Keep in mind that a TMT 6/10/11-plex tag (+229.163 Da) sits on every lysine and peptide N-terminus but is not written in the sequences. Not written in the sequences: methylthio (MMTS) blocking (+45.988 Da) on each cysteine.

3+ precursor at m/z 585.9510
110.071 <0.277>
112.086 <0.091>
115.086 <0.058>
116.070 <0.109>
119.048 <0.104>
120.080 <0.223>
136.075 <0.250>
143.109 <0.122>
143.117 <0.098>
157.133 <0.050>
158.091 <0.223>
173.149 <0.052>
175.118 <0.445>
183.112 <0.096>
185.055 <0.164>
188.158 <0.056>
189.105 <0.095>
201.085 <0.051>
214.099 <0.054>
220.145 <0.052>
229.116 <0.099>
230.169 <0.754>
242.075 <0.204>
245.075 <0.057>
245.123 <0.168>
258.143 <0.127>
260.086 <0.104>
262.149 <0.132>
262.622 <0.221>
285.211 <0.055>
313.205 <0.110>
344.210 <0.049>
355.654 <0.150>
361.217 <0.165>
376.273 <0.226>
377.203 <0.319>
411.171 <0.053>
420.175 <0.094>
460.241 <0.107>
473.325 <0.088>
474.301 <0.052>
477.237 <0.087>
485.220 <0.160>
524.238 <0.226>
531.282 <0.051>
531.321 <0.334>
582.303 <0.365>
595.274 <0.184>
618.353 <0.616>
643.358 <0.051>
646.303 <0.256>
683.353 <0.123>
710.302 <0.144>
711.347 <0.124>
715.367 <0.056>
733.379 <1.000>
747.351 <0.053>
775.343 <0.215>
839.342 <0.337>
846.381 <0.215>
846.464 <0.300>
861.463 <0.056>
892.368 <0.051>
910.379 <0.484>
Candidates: {"M(+15.99)M(+15.99)ADEALDSGLVSR": "99%"}
PTMs: oxidation on M1 and oxidation on M2
Precursor mass error: -4.0 ppm
Matched intensity: 65%
Fragment matches: immonium R-NH3 = 112.086 | y1-NH3 = 158.091 | y1 = 175.118 | internal EA = 201.085 | internal LD = 229.116 | whole tag = 230.169 | internal DSG-H2O = 242.075 | internal DE = 245.075 | y2-NH3 = 245.123 | internal SGL = 258.143 | internal DSG = 260.086 | y2 = 262.149 | y3 = 361.217 | b1 = 377.203 | b2-CH4SO = 460.241 | y4 = 474.301 | b2 = 524.238 | y5 = 531.321 | b3 = 595.274 | y6 = 618.353 | b4-CH4SO = 646.303 | b4 = 710.302 | y7-H2O = 715.367 | y7 = 733.379 | b5-CH4SO = 775.343 | b5 = 839.342 | b6-CH4SO = 846.381 | y8 = 846.464 | b6-H2O = 892.368 | b6 = 910.379

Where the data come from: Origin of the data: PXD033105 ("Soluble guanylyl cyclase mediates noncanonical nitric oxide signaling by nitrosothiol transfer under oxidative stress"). Species in the dataset: Mus musculus and Rattus norvegicus. The protein sample was treated with trypsin for digestion. The spectra were recorded on Q Exactive HF.